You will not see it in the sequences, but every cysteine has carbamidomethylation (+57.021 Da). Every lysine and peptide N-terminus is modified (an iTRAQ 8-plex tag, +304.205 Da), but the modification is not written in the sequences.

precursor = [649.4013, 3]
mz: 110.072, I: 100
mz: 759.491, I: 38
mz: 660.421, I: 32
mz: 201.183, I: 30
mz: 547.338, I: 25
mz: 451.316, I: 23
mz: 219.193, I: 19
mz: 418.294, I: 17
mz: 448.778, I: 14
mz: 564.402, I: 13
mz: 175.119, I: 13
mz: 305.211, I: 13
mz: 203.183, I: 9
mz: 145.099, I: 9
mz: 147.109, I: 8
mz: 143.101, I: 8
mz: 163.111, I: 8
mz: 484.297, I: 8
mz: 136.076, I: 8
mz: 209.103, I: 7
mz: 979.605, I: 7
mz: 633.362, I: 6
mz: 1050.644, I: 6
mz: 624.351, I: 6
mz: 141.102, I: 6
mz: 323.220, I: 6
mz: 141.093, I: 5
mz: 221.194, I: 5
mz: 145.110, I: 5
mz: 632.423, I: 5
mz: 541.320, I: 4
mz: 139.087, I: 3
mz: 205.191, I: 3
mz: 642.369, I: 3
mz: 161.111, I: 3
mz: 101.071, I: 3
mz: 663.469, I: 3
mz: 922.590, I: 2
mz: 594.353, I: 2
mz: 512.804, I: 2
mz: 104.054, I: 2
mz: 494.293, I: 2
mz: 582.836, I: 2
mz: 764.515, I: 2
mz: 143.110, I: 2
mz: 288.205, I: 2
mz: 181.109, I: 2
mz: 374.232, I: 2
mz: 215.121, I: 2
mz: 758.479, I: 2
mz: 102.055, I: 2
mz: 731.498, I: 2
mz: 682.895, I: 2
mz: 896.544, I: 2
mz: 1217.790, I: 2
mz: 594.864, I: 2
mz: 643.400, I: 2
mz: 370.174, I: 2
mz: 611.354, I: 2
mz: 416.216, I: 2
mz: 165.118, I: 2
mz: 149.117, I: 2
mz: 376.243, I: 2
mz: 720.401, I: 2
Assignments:
* 451.316 = y1
* 564.402 = y2
* 663.469 = y3
* 764.515 = y4
* 922.590 = y6
* 979.605 = y7
* 1050.644 = y8
* 594.353 = y9^2
* 418.294 = b1
* 547.338 = b2
* 660.421 = b3
* 759.491 = b4
* 896.544 = b5
* 448.778 = b5^2
* 484.297 = b6^2
* 512.804 = b7^2
* 541.320 = b8^2
* 642.369 = b10^2
* 582.836 = b9-H2O^2
* 633.362 = b10-H2O^2
* 682.895 = b11-H2O^2
* 632.423 = a3
* 731.498 = a4
* 643.400 = prec-H2O^3
* 181.109 = int HA-CO
* 209.103 = int HA
* 102.055 = immonium E
* 110.072 = immonium H
* 305.211 = whole tag
Likeliest peptide: IELVHAGGTTVLK
How sure: firm, 99%
PTMs: only the fixed ones
Monoisotopic mass: 1945.1822 Da
Mass error: -0.1 ppm
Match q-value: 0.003
Protein match: EF-hand domain-containing protein (PCOR1329_LOCUS35103, A0ABN9T379)
Measured neutral mass: 1945.182 Da
Order taken from the database: none

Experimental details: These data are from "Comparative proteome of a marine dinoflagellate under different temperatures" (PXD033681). The biological source of the sample is Prorocentrum donghaiense. Conditions of this sample: material: cells; medium: K medium in filtered seawater (30 psu); itraq mix: 19, 22, 25 and 28 °C, two biological replicates each. Peptides were produced with trypsin as the protease. How were the spectra acquired? On Q Exactive, using HCD.